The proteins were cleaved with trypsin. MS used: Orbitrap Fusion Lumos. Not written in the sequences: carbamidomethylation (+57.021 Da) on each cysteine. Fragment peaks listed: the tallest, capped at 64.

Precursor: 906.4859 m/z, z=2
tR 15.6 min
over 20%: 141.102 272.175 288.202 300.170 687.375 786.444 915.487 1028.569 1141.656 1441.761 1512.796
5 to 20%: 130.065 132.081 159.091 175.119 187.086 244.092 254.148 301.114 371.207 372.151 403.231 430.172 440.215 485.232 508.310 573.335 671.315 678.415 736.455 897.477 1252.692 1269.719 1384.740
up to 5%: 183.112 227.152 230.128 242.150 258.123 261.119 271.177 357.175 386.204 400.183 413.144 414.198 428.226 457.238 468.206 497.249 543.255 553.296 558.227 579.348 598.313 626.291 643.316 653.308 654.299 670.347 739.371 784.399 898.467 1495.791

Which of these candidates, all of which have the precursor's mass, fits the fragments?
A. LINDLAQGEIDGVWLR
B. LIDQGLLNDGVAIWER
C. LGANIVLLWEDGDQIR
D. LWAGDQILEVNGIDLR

D, which is LWAGDQILEVNGIDLR. Matched b and y ions: 2 for A, 1 for B, 3 for C and 20 for D.

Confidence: 0.99
Peak identities: 1028.569 -> y9+, 288.202 -> y2+, 915.487 -> y8+, 1512.796 -> y14+, 300.170 -> b2+, 1141.656 -> y10+, 786.444 -> y7+, 272.175 -> a2+, 687.375 -> y6+, 1441.761 -> y13+, 1269.719 -> y11+, 159.091 -> imm W, 1252.692 -> y11-NH3+, 573.335 -> y5+, 175.119 -> y1+, 244.092 -> int(DQ), 372.151 -> int(AGDQ), 1384.740 -> y12+, 403.231 -> y3+, 671.315 -> b6+, 301.114 -> int(GDQ), 371.207 -> b3+, 897.477 -> b8+, 430.172 -> int(WAGD), 653.308 -> b6-H2O+, 258.123 -> int(WA), 898.467 -> y8-NH3+, 357.175 -> int(DQI), 414.198 -> int(GDQI), 670.347 -> y6-NH3+, 386.204 -> y3-NH3+, 428.226 -> b4+, 784.399 -> b7+, 242.150 -> int(QI), 543.255 -> b5+, 271.177 -> y2-NH3+, 400.183 -> int(EVNG), 230.128 -> int(WA-CO), 643.316 -> a6+